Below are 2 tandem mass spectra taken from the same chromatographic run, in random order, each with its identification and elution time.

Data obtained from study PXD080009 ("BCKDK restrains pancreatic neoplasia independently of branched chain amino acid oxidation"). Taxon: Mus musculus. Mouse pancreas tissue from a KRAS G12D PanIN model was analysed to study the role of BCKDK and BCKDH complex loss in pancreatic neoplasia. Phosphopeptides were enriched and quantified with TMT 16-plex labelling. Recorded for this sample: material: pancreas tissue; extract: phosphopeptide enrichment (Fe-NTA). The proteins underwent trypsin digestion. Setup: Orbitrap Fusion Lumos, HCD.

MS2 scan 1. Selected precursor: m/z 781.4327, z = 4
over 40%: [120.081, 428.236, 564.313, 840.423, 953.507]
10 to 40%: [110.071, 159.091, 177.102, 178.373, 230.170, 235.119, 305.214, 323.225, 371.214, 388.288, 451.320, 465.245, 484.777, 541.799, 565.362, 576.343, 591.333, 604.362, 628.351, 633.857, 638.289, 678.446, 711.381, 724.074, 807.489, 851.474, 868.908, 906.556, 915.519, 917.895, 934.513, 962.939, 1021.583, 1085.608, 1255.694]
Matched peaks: y1+ 451.32, y2+ 565.36, y3+ 678.45, y4+ 807.49, y5+ 906.56, y6+ 1021.58, y8+ 1255.69, y8++ 628.35, y14++ 1085.61, y14+++ 724.07, b1+ 465.25, b2+ 564.31, b3+ 711.38, b4+ 840.42, b5+ 953.51, b11++ 934.51, int PH 235.12, int PAENAK[TMTpro] 915.52, immonium H 110.07, immonium F 120.08, tag ion 305.21
Call: [TMTpro]-C[Carbamidomethyl]VFELPAENAK[TMTpro]PHDVEINK[TMTpro]
Estimated confidence: very strong
Not ruled out: none
tR = 106.4 min

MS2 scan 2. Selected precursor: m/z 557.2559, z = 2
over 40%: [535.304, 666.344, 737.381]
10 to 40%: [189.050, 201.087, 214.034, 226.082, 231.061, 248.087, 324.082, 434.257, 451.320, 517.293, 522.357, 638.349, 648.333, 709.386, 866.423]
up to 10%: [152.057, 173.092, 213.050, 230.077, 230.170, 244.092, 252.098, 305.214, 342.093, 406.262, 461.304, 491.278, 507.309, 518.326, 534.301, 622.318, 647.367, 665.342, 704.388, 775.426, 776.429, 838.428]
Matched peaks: y2+ 248.09, b1+ 434.26, b2+ 535.30, b3+ 666.34, b4+ 737.38, b5+ 866.42, y2-H2O+ 230.08, y2-NH3+ 231.06, b2-H2O+ 517.29, b3-H2O+ 648.33, a1+ 406.26, a2+ 507.31, a3+ 638.35, a4+ 709.39, a5+ 838.43, int AE-CO 173.09, int AE 201.09, int EN-H2O 226.08, int EN 244.09, tag ion 305.21
Call: [TMTpro]-ETMAEND
Estimated confidence: very strong
Not ruled out: none
tR = 38.7 min